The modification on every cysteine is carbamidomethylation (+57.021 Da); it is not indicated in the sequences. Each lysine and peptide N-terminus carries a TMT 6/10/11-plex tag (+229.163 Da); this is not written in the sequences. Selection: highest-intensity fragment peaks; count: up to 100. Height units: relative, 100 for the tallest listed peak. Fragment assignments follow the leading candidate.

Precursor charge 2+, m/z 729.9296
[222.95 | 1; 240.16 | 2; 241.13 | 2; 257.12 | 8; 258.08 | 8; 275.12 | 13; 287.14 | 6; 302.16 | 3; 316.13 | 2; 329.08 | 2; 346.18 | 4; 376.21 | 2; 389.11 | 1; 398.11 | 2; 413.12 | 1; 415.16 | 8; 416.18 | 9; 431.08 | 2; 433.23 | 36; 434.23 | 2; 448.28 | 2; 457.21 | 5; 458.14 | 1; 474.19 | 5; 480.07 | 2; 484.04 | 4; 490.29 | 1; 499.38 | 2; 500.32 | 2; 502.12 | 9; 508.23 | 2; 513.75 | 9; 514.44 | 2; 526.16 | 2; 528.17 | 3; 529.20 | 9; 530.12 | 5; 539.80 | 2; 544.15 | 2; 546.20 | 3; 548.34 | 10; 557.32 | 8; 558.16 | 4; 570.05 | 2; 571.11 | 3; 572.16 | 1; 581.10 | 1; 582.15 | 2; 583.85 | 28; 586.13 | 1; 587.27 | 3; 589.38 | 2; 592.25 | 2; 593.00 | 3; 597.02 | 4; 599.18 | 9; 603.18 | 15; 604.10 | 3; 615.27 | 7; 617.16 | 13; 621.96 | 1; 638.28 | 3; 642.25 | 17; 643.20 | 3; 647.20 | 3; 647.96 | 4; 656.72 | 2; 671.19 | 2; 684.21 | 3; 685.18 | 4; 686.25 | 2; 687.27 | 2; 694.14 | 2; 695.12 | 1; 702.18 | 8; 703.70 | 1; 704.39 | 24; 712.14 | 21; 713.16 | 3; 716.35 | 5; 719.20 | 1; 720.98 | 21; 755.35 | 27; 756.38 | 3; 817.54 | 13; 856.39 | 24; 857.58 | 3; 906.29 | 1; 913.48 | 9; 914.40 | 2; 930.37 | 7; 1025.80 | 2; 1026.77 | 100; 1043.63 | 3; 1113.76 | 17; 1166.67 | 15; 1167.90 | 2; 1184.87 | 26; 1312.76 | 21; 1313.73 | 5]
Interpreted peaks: {"275.12": "y2", "346.18": "y3", "433.23": "y4", "546.20": "y5", "603.18": "y6", "704.39": "y7", "817.54": "y8", "930.37": "y9", "1043.63": "y10", "416.18": "b1", "642.25": "b3", "755.35": "b4", "856.39": "b5", "913.48": "b6", "1026.77": "b7", "1113.76": "b8", "1184.87": "b9", "1312.76": "b10", "257.12": "y2-H2O", "415.16": "y4-H2O", "528.17": "y5-H2O", "1166.67": "b9-H2O", "529.20": "b2 or y5-NH3", "720.98": "precursor-H2O^2", "434.23": "y4 iso1", "604.10": "y6 iso1", "643.20": "b3 iso1", "756.38": "b4 iso1", "857.58": "b5 iso1", "914.40": "b6 iso1", "1313.73": "b10 iso1"}
Match: WLLLTGISAQQ
Estimated confidence: confident
Modifications: only the fixed ones
Molecular formula: C65[13C]4H112N15[15N]O18
Error: +0.1 ppm
Explained intensity: 62%
Backbone bonds with an ion: 10 of 10
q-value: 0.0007
Protein match: Clathrin heavy chain 1 (CLTC, Q00610)
Residues: 164-174
Measured neutral mass: 1457.845 Da
Cleavage: one end was not made by the enzyme
Stretches of unproven order: none

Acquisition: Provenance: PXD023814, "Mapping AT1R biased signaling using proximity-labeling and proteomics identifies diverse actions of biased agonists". The sample was prepared from Homo sapiens. Sample conditions: material: cells (streptavidin-enriched proximity-labeled proteins); genotype: doxycycline-inducible AT1R-APEX overexpression; extract: biotin-streptavidin enrichment; method: TMT multiplexed labeling, Orbitrap. Protease used: trypsin. The technique used to fragment the peptides was CID. Fragments were measured at unit resolution, so match them within 0.5 m/z.